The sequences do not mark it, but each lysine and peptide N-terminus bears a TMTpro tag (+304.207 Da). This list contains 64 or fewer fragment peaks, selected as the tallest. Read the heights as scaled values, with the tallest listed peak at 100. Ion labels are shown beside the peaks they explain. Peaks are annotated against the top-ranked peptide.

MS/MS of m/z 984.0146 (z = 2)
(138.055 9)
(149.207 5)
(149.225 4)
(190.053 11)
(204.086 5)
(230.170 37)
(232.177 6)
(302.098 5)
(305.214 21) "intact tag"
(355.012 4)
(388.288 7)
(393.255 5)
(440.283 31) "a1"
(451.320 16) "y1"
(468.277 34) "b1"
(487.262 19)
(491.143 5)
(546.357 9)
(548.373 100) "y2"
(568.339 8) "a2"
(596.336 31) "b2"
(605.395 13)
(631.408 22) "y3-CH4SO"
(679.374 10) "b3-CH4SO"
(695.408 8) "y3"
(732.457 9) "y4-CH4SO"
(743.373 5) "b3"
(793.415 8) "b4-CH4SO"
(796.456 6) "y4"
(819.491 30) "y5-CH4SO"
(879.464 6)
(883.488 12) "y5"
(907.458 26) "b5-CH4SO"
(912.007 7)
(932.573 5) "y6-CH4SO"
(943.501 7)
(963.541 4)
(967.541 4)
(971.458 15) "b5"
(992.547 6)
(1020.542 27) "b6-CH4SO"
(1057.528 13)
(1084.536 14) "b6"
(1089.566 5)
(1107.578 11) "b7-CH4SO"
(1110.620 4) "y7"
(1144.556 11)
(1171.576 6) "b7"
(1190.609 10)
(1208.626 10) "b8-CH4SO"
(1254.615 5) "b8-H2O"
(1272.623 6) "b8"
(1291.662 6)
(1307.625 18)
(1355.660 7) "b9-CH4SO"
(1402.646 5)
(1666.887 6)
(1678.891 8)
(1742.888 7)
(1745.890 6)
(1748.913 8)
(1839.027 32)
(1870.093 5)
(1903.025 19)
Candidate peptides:
1. YQM(+15.99)NNISTM(+15.99)PK, 99%
Modifications: oxidation on M3 and oxidation on M9 | Elemental formula: C72[13C]14H141N17[15N]4O26S2 | Intensity explained: 59% | Bonds covered: 10 of 10 | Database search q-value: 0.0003 | From protein: Tight junction protein 1 (Tjp1, P39447) | Position in protein: 1599-1609 | Species: Mus musculus | Precursor neutral mass: 1966.015 Da | Residues the ladder does not order: none

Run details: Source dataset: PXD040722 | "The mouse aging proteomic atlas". The sample derives from Mus musculus. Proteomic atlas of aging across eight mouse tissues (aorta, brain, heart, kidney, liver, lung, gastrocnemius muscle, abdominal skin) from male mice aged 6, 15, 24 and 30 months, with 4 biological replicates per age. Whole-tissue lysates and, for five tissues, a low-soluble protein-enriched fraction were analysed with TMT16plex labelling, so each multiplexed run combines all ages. The enzyme used for digestion was trypsin. What were the spectra measured on? Orbitrap Fusion Lumos.